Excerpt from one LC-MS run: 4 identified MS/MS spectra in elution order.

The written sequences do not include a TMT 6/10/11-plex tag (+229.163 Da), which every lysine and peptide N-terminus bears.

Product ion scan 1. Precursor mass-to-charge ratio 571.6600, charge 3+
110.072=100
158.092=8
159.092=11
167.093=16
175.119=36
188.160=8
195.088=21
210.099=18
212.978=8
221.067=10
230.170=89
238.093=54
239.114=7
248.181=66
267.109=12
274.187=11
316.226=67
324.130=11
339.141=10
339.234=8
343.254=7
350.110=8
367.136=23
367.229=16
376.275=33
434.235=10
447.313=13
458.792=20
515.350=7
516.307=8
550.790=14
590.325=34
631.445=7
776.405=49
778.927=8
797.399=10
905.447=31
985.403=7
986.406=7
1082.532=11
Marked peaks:
376.275,y(1)
631.445,y(3)
316.226,y(3)^2
458.792,y(6)^2
516.307,y(7)^2
367.229,b(1)
797.399,b(5)
1082.532,b(8)
515.350,y(2)-NH3
339.234,a(1)
110.072,imm H
230.170,tag ion
Proposed peptide: HTVDDGLDVRK
Certainty: confident, 99%
Other possibilities: nothing close
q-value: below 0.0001

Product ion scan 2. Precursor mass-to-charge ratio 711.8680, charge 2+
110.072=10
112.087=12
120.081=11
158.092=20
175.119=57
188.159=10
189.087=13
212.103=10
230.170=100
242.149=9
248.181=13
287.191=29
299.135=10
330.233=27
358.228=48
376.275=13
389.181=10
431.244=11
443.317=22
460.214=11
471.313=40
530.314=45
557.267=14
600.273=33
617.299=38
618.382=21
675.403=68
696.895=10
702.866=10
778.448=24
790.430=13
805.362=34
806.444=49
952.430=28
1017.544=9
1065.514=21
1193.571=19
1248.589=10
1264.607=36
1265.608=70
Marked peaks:
175.119,y(1)
617.299,y(7)
805.362,y(9)
952.430,y(10)
1065.514,y(11)
287.191,b(1)
358.228,b(2)
471.313,b(3)
618.382,b(4)
675.403,b(5)
806.444,b(6)
1017.544,b(9)
158.092,y(1)-NH3
389.181,y(4)-NH3
600.273,y(7)-NH3
330.233,a(2)
443.317,a(3)
778.448,a(6)
702.866,precursor-H2O^2
212.103,internal-PGG
299.135,internal-PGGS
112.087,imm R-NH3
120.081,imm F
230.170,tag ion
Proposed peptide: GALFGMPGGSGSR
Certainty: confident, 99%
Other possibilities: nothing close
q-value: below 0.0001

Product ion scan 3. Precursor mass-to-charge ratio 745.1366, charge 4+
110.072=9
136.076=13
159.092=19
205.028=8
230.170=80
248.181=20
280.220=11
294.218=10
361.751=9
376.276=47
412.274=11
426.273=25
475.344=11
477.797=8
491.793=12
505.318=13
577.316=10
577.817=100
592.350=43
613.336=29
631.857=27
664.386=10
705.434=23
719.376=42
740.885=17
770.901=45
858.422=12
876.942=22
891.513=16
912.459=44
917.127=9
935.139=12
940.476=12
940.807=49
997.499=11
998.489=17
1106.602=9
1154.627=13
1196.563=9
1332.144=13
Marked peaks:
376.276,y(1)
505.318,y(2)
592.350,y(3)
705.434,y(4)
891.513,y(5)
1106.602,y(7)
631.857,y(8)^2
770.901,y(10)^2
876.942,y(12)^2
912.459,y(13)^2
998.489,y(15)^2
294.218,b(1)^2
426.273,b(3)^2
491.793,b(4)^2
1154.627,b(6)
577.817,b(6)^2
613.336,b(7)^2
719.376,b(9)^2
858.422,b(11)^2
740.885,precursor-NH3^4
136.076,imm Y
159.092,imm W
230.170,tag ion
Proposed peptide: KYTMGDAPDYDRSQWLSEK
Certainty: confident, 99%
Other possibilities: nothing close
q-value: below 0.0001

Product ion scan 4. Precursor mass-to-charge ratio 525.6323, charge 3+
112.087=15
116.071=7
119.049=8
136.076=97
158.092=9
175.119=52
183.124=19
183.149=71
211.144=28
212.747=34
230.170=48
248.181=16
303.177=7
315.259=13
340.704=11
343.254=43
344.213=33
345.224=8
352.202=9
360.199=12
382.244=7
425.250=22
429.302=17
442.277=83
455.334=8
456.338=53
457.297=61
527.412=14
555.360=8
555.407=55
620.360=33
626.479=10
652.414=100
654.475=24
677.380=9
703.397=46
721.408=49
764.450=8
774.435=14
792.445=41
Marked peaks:
175.119,y(1)
345.224,y(3)
442.277,y(4)
555.360,y(5)
652.414,y(6)
344.213,b(1)
457.297,b(2)
620.360,b(3)
721.408,b(4)
792.445,b(5)
158.092,y(1)-NH3
425.250,y(4)-NH3
703.397,b(4)-H2O
774.435,b(5)-H2O
429.302,a(2)
764.450,a(5)
183.149,internal-PL-CO
211.144,internal-PL
112.087,imm R-NH3
136.076,imm Y
230.170,tag ion
Proposed peptide: NLYTAMPLPIGR
Certainty: confident, 99%
Other possibilities: nothing close
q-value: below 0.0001

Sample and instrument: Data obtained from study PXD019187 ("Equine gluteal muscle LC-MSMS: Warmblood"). The sample material stems from Equus caballus. Conditions of this sample: strain: Warmblood; material: gluteus medius muscle; mixed groups: myofibrillar myopathy and control horses in one TMT10 set; extract: RIPA buffer protein extract, tryptic peptides. Protein digestion was performed with trypsin. Spectra were acquired on Q Exactive HF.